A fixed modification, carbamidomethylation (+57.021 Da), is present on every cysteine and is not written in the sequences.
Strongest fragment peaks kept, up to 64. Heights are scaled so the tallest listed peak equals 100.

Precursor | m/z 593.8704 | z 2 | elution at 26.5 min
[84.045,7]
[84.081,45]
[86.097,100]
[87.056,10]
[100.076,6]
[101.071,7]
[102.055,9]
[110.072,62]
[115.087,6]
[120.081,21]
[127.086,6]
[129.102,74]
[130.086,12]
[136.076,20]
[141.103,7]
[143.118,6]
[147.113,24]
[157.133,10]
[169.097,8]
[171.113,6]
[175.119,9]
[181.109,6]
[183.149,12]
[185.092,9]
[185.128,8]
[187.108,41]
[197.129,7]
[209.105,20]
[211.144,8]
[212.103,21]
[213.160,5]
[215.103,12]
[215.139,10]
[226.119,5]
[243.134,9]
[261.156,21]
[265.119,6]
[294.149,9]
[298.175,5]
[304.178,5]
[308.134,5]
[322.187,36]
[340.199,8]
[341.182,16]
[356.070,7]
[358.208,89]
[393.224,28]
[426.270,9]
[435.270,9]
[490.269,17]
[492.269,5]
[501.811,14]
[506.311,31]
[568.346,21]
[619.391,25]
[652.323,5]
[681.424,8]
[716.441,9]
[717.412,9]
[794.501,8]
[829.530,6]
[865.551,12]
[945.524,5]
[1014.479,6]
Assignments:
m/z 84.081: immonium K-17
m/z 86.097: immonium L/I
m/z 87.056: immonium N
m/z 110.072: immonium H
m/z 129.102: y_1-18
m/z 130.086: y_1-17
m/z 147.113: y_1
m/z 157.133: a_2
m/z 181.109: internal-AH-28
m/z 183.149: internal-LP-28
m/z 185.128: b_2
m/z 209.105: internal-AH
m/z 211.144: internal-LP
m/z 212.103: internal-PN
m/z 261.156: y_2
m/z 304.178: b_3-18
m/z 322.187: b_3
m/z 340.199: y_3-18
m/z 341.182: y_3-17
m/z 358.208: y_3
m/z 393.224: b_4
m/z 435.270: internal-HAIL
m/z 501.811: y_9(2+)
m/z 506.311: b_5
m/z 568.346: y_5
m/z 619.391: b_6
m/z 681.424: y_6
m/z 716.441: b_7
m/z 829.530: b_8
m/z 865.551: y_8
Top candidate: LAHAILPIPNK 0.99
Mods: none; Calculated mass: 1185.7234 Da; Error: +2.4 ppm; Intensity explained: 71%; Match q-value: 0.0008; Taxon: Pseudoramibacter alactolyticus; Observed mass: 1185.726 Da; Residues the ladder does not order: L1-A2

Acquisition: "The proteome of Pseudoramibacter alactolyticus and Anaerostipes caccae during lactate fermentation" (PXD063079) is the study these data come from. Species in the dataset: Anaerostipes caccae and Pseudoramibacter alactolyticus. Cleaved with trypsin. Fragmentation was carried out by HCD, with Q Exactive as the instrument.